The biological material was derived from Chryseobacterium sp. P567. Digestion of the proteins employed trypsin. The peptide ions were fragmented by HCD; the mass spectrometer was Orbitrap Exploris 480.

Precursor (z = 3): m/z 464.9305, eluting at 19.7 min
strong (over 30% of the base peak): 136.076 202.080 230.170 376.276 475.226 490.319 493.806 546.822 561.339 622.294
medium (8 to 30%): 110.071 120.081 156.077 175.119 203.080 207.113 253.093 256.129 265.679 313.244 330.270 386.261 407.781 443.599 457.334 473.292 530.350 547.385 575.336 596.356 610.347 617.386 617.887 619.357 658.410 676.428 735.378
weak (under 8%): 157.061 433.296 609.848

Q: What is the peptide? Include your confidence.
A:
#1 SNVK(+229.16)LFGNER, 0.99

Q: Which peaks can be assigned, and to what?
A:
m/z 120.081: imm(F)
m/z 175.119: y1
m/z 202.080: b2
m/z 230.170: tag ion
m/z 475.226: y4
m/z 546.822: y7^2
m/z 596.356: y8^2
m/z 622.294: y5
m/z 658.410: b4
m/z 735.378: y6

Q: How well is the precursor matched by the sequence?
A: The m/z should be 464.9314 in theory, so the error is -2.0 ppm.